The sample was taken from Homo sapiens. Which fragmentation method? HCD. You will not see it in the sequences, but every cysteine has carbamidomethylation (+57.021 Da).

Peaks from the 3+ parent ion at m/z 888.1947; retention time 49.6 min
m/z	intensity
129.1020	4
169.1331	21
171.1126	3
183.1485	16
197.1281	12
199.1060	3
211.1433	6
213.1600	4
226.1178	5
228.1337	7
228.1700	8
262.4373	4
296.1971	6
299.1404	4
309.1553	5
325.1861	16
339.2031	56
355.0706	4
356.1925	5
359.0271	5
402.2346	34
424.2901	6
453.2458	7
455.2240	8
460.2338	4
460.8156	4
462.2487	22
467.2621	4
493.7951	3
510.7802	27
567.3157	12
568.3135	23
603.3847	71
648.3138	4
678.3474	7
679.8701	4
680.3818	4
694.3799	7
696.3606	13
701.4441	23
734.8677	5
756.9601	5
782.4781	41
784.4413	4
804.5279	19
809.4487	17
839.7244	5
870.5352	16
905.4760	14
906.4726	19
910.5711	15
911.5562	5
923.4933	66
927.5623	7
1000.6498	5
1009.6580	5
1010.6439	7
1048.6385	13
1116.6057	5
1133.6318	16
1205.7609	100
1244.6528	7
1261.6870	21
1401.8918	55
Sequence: PTQQIQLNPLQPVPVVKPAVLPGTK
P(correct): 0.45
Close rivals: TPQQIQLNPLQPVPVVKPAVLPGTK, 0.30
Observed mass: 2661.562 Da
What each peak is (best match):
129.1020	4	y1-H2O
169.1331	21	PV-CO internal
171.1126	3	a2
183.1485	16	PL-CO internal
197.1281	12	PV internal
199.1060	3	b2
211.1433	6	PL internal
213.1600	4	VL internal
226.1178	5	QP internal
228.1337	7	LN internal
228.1700	8	VK internal
262.4373	4	?
296.1971	6	VPV internal
299.1404	4	?
309.1553	5	b3-H2O
325.1861	16	LNP internal
339.2031	56	PLQ internal
355.0706	4	?
356.1925	5	QLN internal
359.0271	5	?
402.2346	34	y4
424.2901	6	PVVK internal
453.2458	7	QLNP internal
455.2240	8	b4
460.2338	4	?
460.8156	4	?
462.2487	22	?
467.2621	4	?
493.7951	3	?
510.7802	27	?
567.3157	12	?
568.3135	23	b5
603.3847	71	y12++
648.3138	4	?
678.3474	7	?
679.8701	4	?
680.3818	4	?
694.3799	7	?
696.3606	13	b6
701.4441	23	y14++
734.8677	5	?
756.9601	5	y15-NH3++
782.4781	41	y8
784.4413	4	?
804.5279	19	?
809.4487	17	b7
839.7244	5	?
870.5352	16	y17++
905.4760	14	b8-H2O
906.4726	19	b8-NH3
910.5711	15	y9
911.5562	5	?
923.4933	66	b8
927.5623	7	y18++
1000.6498	5	?
1009.6580	5	?
1010.6439	7	?
1048.6385	13	?
1116.6057	5	b10-NH3
1133.6318	16	b10
1205.7609	100	y12
1244.6528	7	b11-NH3
1261.6870	21	b11
1401.8918	55	y14